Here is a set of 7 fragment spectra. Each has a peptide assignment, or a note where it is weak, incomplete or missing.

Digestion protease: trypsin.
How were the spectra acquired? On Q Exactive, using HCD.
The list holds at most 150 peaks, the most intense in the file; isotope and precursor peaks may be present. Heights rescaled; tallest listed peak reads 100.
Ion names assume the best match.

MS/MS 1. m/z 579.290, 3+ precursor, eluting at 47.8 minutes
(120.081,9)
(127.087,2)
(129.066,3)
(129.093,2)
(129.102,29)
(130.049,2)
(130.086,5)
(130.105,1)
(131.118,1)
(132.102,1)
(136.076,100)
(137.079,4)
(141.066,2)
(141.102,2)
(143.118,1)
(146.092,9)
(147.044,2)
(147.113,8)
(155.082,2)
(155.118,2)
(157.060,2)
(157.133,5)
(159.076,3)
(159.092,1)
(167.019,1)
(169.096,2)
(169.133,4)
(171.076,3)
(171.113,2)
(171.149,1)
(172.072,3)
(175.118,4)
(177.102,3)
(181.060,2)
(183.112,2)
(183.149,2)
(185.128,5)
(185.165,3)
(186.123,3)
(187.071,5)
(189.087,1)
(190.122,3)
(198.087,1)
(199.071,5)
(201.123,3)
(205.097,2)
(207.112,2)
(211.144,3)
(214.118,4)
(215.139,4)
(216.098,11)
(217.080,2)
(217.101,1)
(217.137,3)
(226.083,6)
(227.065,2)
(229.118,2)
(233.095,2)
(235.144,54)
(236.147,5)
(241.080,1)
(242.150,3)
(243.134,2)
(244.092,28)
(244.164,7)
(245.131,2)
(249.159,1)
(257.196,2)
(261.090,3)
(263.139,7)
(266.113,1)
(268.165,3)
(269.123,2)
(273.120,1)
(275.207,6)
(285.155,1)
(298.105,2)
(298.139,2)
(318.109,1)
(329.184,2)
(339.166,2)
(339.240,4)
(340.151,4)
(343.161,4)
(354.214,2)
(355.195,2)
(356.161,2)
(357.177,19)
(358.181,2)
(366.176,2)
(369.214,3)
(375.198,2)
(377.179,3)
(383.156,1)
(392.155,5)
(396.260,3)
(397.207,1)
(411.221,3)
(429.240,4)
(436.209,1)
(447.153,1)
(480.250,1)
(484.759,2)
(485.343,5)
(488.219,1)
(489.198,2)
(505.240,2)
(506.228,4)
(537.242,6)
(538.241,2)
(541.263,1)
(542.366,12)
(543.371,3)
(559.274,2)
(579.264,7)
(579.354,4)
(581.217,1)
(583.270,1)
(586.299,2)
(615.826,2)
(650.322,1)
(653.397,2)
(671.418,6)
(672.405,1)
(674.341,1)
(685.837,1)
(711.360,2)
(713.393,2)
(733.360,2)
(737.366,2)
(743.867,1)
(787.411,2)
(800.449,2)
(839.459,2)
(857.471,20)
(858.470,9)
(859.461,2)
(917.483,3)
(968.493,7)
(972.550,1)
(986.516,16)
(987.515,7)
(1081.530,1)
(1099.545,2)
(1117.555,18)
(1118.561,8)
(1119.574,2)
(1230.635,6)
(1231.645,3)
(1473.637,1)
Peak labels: no ion series assigned
Rank 1: not identified

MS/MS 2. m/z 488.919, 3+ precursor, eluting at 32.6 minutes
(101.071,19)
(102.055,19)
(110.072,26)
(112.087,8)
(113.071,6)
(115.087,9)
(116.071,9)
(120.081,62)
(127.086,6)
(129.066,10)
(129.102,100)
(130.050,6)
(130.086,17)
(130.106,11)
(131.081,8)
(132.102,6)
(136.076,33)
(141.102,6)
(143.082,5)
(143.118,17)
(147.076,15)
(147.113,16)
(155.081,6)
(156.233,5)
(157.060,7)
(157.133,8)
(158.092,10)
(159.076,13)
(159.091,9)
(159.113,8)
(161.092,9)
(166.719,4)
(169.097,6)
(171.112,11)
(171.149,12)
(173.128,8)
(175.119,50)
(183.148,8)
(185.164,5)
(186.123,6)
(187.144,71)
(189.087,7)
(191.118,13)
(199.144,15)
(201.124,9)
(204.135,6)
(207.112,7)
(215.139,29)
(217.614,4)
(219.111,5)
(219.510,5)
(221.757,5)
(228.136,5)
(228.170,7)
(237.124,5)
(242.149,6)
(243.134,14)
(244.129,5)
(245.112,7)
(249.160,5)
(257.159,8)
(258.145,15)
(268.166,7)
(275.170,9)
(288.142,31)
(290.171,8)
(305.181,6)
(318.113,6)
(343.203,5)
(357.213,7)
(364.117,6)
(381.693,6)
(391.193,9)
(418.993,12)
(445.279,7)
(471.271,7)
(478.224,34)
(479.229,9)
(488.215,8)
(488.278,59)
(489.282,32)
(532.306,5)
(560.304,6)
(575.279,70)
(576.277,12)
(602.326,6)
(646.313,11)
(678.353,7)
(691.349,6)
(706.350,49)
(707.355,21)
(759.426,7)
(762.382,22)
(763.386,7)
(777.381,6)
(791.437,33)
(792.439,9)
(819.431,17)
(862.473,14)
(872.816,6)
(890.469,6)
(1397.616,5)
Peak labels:
| m/z | ion |
|---|---|
| 175.119 | y1 |
| 391.193 | y3 |
| 478.224 | y4 |
| 575.279 | y5 |
| 288.142 | y5^2 |
| 646.313 | y6 |
| 706.350 | b6 |
| 819.431 | b7 |
| 890.469 | b8 |
| 158.092 | y1-NH3 |
| 678.353 | a6 |
| 791.437 | a7 |
| 862.473 | a8 |
| 242.149 | internal-GIA |
| 258.145 | internal-SLG |
| 102.055 | E immonium |
| 112.087 | R-NH3 immonium |
| 136.076 | Y immonium |
| 479.229 | y4 M+1 |
| 576.277 | y5 M+1 |
| 707.355 | b6 M+1 |
| 792.439 | a7 M+1 |
Rank 1: YRESLGIAPSSER
Posterior probability: 95%

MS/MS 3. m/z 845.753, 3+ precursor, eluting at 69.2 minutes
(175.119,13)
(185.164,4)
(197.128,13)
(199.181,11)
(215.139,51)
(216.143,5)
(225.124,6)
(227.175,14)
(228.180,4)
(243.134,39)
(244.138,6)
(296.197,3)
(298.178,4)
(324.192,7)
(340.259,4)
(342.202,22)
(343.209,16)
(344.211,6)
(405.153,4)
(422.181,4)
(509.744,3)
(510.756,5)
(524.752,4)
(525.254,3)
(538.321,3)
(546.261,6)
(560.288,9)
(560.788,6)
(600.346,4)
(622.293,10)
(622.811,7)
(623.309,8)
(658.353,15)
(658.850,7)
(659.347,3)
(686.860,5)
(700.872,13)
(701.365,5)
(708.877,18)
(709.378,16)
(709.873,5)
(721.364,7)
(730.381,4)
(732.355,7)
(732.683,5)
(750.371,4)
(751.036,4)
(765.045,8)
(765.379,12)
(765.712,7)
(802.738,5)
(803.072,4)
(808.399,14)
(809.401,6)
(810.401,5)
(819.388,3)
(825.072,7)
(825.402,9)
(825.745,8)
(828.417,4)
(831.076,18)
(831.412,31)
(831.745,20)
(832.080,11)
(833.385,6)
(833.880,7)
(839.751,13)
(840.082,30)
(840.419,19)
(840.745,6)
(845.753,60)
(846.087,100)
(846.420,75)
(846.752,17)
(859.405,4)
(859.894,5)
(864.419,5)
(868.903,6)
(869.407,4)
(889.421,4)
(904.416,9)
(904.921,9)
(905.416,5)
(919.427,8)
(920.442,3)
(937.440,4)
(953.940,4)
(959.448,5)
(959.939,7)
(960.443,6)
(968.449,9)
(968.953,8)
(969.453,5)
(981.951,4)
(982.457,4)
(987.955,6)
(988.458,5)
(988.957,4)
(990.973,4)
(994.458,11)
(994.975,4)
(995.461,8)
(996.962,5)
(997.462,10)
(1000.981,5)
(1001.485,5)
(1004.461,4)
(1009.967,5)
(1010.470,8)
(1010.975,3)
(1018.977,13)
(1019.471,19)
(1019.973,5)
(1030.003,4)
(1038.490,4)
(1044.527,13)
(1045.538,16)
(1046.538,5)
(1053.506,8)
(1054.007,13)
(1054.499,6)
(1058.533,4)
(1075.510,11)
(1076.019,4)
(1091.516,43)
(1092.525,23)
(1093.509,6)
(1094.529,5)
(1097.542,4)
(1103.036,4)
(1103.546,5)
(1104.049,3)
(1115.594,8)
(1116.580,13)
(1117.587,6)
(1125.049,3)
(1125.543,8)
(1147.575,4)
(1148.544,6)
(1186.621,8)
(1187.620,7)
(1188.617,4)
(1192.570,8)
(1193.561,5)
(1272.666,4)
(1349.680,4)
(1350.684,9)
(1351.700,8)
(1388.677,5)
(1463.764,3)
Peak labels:
| m/z | ion |
|---|---|
| 175.119 | y1 |
| 422.181 | y3 |
| 622.293 | y5 |
| 721.364 | y6 |
| 808.399 | y7 |
| 937.440 | y8 |
| 994.458 | y9 |
| 1091.516 | y10 |
| 546.261 | y10^2 |
| 1192.570 | y11 |
| 405.153 | y3-NH3 |
| 919.427 | y8-H2O |
| 839.751 | precursor-H2O^3 |
| 840.082 | precursor-NH3^3 |
| 845.753 | precursor^3 |
| 298.178 | internal-VTP |
| 809.401 | y7 M+1 |
| 810.401 | y7 M+2 |
| 840.419 | precursor-NH3^3 M+1 |
| 846.087 | precursor^3 M+1 |
| 846.420 | precursor^3 M+2 |
| 846.752 | precursor^3 M+3 |
| 995.461 | y9 M+1 |
| 1092.525 | y10 M+1 |
Rank 1: DIVM[+15.9949]TQTAPSALVTPGESVSISC[+57.0215]R
Posterior probability: 90%

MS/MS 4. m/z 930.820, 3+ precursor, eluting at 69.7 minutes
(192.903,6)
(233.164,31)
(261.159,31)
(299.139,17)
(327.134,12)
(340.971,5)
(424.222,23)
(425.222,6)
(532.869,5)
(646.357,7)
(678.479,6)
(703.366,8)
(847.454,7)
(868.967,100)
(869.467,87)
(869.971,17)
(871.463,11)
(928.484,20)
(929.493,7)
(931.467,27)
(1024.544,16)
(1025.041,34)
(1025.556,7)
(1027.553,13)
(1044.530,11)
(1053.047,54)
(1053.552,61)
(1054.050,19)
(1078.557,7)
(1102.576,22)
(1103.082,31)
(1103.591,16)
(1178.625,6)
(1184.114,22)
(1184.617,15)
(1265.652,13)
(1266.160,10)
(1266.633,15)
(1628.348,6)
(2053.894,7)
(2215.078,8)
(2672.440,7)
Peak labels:
| m/z | ion |
|---|---|
| 646.357 | y6 |
| 703.366 | y7 |
| 871.463 | y9 |
| 928.484 | y10 |
| 1027.553 | y11 |
| 868.967 | y17^2 |
| 1024.544 | y20^2 |
| 1053.047 | y21^2 |
| 1102.576 | y22^2 |
| 1184.114 | y23^2 |
| 1265.652 | y24^2 |
| 261.159 | b2 |
| 424.222 | b3 |
| 1044.530 | b19^2 |
| 233.164 | a2 |
| 299.139 | internal-YY-CO |
| 327.134 | internal-YY |
| 425.222 | b3 M+1 |
| 869.467 | y17^2 M+1 |
| 869.971 | y17^2 M+2 |
| 929.493 | y10 M+1 |
| 1025.041 | y20^2 M+1 |
| 1053.552 | y21^2 M+1 |
| 1054.050 | y21^2 M+2 |
| 1103.082 | y22^2 M+1 |
| 1103.591 | y22^2 M+2 |
| 1184.617 | y23^2 M+1 |
| 1266.160 | y24^2 M+1 |
Rank 1: FIYYVGPVDPVREEVVGPAGPTTATR
Posterior probability: 90%

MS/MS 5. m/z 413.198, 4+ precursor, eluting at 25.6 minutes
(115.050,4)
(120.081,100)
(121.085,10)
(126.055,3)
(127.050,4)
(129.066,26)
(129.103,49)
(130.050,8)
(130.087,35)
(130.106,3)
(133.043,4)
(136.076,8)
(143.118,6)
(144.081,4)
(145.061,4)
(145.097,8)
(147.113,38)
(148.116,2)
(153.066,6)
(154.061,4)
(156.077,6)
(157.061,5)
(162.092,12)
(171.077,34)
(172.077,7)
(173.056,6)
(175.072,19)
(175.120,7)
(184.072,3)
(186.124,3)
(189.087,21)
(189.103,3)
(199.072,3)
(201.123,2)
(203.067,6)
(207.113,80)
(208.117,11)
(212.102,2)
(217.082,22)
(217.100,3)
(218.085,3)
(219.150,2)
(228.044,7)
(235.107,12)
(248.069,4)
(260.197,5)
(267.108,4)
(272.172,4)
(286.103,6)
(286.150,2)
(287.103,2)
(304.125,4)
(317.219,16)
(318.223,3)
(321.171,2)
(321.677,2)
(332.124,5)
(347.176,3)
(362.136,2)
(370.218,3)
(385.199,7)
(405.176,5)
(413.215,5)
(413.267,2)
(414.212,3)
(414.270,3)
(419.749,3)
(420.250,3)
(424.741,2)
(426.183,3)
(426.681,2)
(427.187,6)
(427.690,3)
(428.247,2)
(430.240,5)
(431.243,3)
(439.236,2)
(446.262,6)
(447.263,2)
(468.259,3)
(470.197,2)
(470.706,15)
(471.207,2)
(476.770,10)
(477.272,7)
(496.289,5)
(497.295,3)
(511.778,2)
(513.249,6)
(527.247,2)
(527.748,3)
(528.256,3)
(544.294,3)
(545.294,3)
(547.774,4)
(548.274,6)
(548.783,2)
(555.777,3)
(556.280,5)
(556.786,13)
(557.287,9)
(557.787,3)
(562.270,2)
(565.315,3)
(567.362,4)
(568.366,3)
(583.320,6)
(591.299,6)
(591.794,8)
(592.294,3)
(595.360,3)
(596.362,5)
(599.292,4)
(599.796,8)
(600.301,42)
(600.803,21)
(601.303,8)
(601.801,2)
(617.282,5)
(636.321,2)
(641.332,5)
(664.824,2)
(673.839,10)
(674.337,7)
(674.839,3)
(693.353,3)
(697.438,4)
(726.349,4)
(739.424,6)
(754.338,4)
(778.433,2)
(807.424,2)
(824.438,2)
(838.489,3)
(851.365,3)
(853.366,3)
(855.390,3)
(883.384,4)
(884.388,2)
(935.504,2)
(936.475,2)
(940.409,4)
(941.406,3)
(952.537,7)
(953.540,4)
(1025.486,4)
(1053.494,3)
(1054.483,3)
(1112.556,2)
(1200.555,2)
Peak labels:
| m/z | ion |
|---|---|
| 147.113 | y1 |
| 260.197 | y2 |
| 317.219 | y3 |
| 446.262 | y4 |
| 583.320 | y5 |
| 739.424 | y6 |
| 370.218 | y6^2 |
| 838.489 | y7 |
| 419.749 | y7^2 |
| 952.537 | y8 |
| 476.770 | y8^2 |
| 1112.556 | y9 |
| 556.786 | y9^2 |
| 600.301 | y10^2 |
| 673.839 | y11^2 |
| 217.082 | b2 |
| 129.103 | y1-H2O |
| 130.087 | y1-NH3 |
| 428.247 | y4-H2O |
| 565.315 | y5-H2O |
| 935.504 | y8-NH3 |
| 468.259 | y8-NH3^2 |
| 548.274 | y9-NH3^2 |
| 591.299 | y10-H2O^2 |
| 591.794 | y10-NH3^2 |
| 664.824 | y11-H2O^2 |
| 199.072 | b2-H2O |
| 286.103 | b3-H2O |
| 189.087 | a2 |
| 175.072 | internal-DS-CO |
| 203.067 | internal-DS |
| 207.113 | internal-SF-CO |
| 235.107 | internal-SF |
| 248.069 | internal-SC[+57.0215] |
| 267.108 | internal-HE |
| 120.081 | F immonium |
| 133.043 | C(cam) immonium |
| 121.085 | F immonium M+1 |
| 130.106 | y1-H2O M+1 |
| 148.116 | y1 M+1 |
| 208.117 | internal-SF-CO M+1 |
| 218.085 | b2 M+1 |
| 318.223 | y3 M+1 |
| 420.250 | y7^2 M+1 |
| 447.263 | y4 M+1 |
| 477.272 | y8^2 M+1 |
| 557.287 | y9^2 M+1 |
| 557.787 | y9^2 M+2 |
| 592.294 | y10-NH3^2 M+1 |
| 600.803 | y10^2 M+1 |
| 601.303 | y10^2 M+2 |
| 601.801 | y10^2 M+3 |
| 674.337 | y11^2 M+1 |
| 674.839 | y11^2 M+2 |
| 953.540 | y8 M+1 |
Rank 1: TDSFSC[+57.0215]NVRHEGLK
Posterior probability: 99%

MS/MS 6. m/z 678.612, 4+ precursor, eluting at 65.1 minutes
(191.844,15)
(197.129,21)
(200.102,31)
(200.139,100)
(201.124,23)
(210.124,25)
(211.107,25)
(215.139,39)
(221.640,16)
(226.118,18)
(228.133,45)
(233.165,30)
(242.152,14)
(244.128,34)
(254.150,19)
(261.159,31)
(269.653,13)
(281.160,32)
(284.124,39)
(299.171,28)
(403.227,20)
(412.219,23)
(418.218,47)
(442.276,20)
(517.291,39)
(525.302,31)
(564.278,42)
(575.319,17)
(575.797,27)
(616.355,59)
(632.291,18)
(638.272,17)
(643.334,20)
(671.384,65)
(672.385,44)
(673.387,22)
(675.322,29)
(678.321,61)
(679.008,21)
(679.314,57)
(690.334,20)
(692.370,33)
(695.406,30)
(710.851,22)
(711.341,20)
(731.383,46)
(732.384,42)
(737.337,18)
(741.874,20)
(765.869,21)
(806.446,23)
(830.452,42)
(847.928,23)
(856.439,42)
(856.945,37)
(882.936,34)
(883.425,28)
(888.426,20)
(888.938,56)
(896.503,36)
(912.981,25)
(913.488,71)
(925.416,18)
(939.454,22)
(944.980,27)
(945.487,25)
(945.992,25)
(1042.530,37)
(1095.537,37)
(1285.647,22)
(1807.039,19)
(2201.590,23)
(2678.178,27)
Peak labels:
| m/z | ion |
|---|---|
| 418.218 | y3 |
| 517.291 | y4 |
| 616.355 | y5 |
| 731.383 | y6 |
| 830.452 | y7 |
| 412.219 | y10^3 |
| 675.322 | y11^2 |
| 710.851 | y12^2 |
| 944.980 | y17^2 |
| 228.133 | b2 |
| 299.171 | b3 |
| 913.488 | y8-CH4SO |
| 1042.530 | y9-CH4SO |
| 1285.647 | y11-CH4SO |
| 643.334 | y11-CH4SO^2 |
| 765.869 | y13-H2O^2 |
| 912.981 | y17-CH4SO^2 |
| 210.124 | b2-H2O |
| 211.107 | b2-NH3 |
| 281.160 | b3-H2O |
| 564.278 | b6-H2O |
| 692.370 | b7-H2O |
| 806.446 | b8-NH3 |
| 403.227 | b8-H2O^2 |
| 200.139 | a2 |
| 284.124 | internal-PAD |
| 525.302 | internal-PADKI |
| 732.384 | y6 M+1 |
| 945.487 | y17^2 M+1 |
| 945.992 | y17^2 M+2 |
Rank 1: QVAPADKIIGVAQADKEM[+15.9949]VDVVGWR
Posterior probability: 99%

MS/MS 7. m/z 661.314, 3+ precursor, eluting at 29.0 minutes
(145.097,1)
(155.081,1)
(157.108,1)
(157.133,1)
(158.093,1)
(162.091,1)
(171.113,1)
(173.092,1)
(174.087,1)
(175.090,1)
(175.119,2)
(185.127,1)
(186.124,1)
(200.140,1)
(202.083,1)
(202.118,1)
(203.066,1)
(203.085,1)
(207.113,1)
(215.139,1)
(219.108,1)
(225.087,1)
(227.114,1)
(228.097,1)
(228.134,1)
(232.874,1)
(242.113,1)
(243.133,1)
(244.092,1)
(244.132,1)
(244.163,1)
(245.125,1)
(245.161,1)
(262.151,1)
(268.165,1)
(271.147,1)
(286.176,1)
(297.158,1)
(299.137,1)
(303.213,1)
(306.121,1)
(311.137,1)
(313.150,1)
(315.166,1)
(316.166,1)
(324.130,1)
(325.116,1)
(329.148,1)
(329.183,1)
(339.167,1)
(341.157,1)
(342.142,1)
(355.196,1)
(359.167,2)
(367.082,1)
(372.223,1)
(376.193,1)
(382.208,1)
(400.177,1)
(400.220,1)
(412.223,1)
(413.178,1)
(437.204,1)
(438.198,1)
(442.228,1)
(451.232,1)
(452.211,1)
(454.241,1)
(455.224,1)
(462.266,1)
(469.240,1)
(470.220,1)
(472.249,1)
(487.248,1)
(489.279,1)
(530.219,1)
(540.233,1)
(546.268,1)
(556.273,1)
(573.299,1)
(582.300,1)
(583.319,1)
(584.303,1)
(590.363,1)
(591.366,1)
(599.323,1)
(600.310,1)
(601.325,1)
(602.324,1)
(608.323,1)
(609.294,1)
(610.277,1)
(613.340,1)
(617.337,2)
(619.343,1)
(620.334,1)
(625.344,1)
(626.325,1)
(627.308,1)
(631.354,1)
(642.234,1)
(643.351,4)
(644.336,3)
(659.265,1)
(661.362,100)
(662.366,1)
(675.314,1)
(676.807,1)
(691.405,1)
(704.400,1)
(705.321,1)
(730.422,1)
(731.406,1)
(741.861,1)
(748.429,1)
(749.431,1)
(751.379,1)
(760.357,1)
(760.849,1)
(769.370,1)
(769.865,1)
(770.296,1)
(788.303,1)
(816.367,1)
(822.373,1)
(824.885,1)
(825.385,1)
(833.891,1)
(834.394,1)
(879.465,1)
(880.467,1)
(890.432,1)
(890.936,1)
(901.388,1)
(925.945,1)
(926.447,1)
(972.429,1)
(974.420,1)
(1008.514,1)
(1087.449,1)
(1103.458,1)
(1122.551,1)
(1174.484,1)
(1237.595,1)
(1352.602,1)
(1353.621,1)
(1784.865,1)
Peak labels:
| m/z | ion |
|---|---|
| 303.213 | y2 |
| 245.161 | y4^2 |
| 590.363 | y5 |
| 691.405 | y6 |
| 748.429 | y7 |
| 879.465 | y8 |
| 1008.514 | y9 |
| 1122.551 | y10 |
| 1237.595 | y11 |
| 1352.602 | y12 |
| 676.807 | y12^2 |
| 769.370 | y14^2 |
| 833.891 | y15^2 |
| 890.432 | y16^2 |
| 925.945 | y17^2 |
| 203.085 | b2 |
| 316.166 | b3 |
| 974.420 | b9 |
| 1103.458 | b10 |
| 730.422 | y7-H2O |
| 731.406 | y7-NH3 |
| 610.277 | y11-H2O^2 |
| 760.357 | y14-H2O^2 |
| 760.849 | y14-NH3^2 |
| 824.885 | y15-H2O^2 |
| 175.090 | a2 |
| 591.366 | y5 M+1 |
| 749.431 | y7 M+1 |
| 769.865 | y14^2 M+1 |
| 825.385 | y15-H2O^2 M+1 |
| 834.394 | y15^2 M+1 |
| 880.467 | y8 M+1 |
| 890.936 | y16^2 M+1 |
| 926.447 | y17^2 M+1 |
Rank 1: MALEGKDDNEMGTTSVRK
Posterior probability: 99%